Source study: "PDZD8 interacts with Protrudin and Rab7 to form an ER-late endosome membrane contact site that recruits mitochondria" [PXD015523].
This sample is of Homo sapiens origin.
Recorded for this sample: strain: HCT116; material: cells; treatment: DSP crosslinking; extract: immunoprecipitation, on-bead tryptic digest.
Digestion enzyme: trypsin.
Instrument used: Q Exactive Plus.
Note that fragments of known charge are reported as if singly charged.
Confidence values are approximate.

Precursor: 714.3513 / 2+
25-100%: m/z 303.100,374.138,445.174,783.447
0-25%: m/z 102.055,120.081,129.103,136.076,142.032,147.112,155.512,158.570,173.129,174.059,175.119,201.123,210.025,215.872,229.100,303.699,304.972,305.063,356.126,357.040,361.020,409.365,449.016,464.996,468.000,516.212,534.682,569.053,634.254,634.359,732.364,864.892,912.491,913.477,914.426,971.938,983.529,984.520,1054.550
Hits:
#1 (ac)-MEAAAEPGNLAGVR - 99%
Modified residues: acetylation on the N-terminus | Theoretical neutral mass: 1426.6875 Da | Matched intensity: 70% | Bonds covered: 7 of 13 | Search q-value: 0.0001 | Protein: Cytosolic Fe-S cluster assembly factor NUBP2 (NUBP2, Q9Y5Y2)
Peak assignments: 102.06: imm E | 174.06: b1 | 175.12: y1 | 303.10: b2 | 356.13: b3-H2O | 374.14: b3 | 445.17: b4 | 516.21: b5 | 783.45: y8 | 912.49: y9 | 983.53: y10